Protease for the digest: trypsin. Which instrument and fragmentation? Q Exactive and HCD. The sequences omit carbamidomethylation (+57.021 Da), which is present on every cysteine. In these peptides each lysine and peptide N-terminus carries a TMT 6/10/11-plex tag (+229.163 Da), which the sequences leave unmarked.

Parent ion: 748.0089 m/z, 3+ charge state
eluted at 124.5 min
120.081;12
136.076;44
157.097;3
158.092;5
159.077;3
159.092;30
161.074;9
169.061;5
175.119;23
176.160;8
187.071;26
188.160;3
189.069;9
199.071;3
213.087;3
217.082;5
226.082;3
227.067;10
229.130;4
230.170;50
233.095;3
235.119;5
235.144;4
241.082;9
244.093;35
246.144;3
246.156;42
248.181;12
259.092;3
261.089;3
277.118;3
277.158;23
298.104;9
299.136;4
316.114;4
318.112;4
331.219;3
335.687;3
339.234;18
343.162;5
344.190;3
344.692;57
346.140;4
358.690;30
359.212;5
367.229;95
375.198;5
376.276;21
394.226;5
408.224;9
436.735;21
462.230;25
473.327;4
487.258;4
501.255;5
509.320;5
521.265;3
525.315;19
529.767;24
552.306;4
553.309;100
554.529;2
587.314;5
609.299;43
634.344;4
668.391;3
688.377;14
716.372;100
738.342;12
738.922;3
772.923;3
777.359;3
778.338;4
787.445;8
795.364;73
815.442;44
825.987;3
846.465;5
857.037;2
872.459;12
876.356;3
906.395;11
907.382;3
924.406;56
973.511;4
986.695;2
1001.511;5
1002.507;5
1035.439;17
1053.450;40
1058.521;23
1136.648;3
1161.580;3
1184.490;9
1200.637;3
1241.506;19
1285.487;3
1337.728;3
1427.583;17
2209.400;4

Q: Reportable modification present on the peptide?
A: None.

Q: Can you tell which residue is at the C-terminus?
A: Residue: arginine (R).

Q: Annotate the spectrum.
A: 175.119 y1 +R, 246.156 y2 +A, 375.198 y3 +E, 462.230 y4 +S, 609.299 y5 +F, 738.342 y6 +E, 795.364 y7 +G, 924.406 y8 +E, 1053.450 y9 +E, 1184.490 y10 +M, 1241.506 y11 +G, 1427.583 y13 +GE, 367.229 b1 +H, 553.309 b2 +W, 277.158 b2^2, 716.372 b3 +Y, 358.690 b3^2, 815.442 b4 +V, 408.224 b4^2, 872.459 b5 +G, 436.735 b5^2, 1001.511 b6 +E, 501.255 b6^2, 1058.521 b7 +G, 529.767 b7^2, 158.092 y1-17, 229.130 y2-17, 777.359 y7-18, 778.338 y7-17, 906.395 y8-18, 907.382 y8-17, 1035.439 y9-18, 339.234 a1, 525.315 a2, 688.377 a3, 787.445 a4, 973.511 a6, 157.097 int. VG, 159.077 int. GE-28, 161.074 int. GM-28, 169.061 int. GE-18, 187.071 int. GE, 189.069 int. GM, 199.071 int. SE-18, 217.082 int. SE, 226.082 int. GEG-18, 233.095 int. ME-28, 241.082 int. EE-18, 244.093 int. GEG, 259.092 int. EE, 261.089 int. ME, 277.118 int. EF, 298.104 int. EEG-18, 316.114 int. EEG, 318.112 int. EGM, 343.162 int. VGEG, 120.081 imm(F), 136.076 imm(Y), 159.092 imm(W), 230.170 whole tag, 1002.507 b6 13C

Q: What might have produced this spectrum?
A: HWYVGEGMEEGEFSEAR - 99%

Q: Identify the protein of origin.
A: Tubulin alpha-1A chain (TUBA1A, Q71U36), residues 406 to 422 (shared; other genes: 6).